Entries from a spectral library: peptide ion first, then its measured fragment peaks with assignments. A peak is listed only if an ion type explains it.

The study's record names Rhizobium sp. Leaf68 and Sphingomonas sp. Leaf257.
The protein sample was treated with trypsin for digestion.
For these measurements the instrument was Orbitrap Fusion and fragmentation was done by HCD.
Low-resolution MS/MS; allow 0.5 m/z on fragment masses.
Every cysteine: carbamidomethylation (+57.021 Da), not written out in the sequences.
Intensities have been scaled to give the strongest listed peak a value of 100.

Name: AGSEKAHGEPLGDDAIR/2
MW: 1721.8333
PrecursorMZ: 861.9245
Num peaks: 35
129.11 22 b2
175.11 22 y1
216.13 10 b3
327.15 15 b4-H2O
345.19 18 b4
359.26 42 y3
457.25 10 y4-NH3
473.21 13 b5
474.26 43 y4
475.29 11 y4 iso1
526.26 45 b6-H2O
544.26 48 b6
590.43 20 y11^2
626.07 11 y12^2
646.38 15 y6
653.30 20 a7
663.33 10 b7-H2O
681.39 50 b7
682.30 17 b7 iso1
690.02 39 y13^2
738.35 21 b8
754.36 13 y14^2
798.05 17 y15^2
826.60 9 y16^2
839.37 14 a9 or y8-NH3
853.27 78 p-H2O^2
856.50 100 y8
857.47 21 y8 iso1
867.40 36 b9
868.36 16 b9 iso1
985.58 11 y9
1042.56 77 y10
1043.56 25 y10 iso1
1179.54 10 y11
1180.61 7 y11 iso1
Confidence in the match: 0.99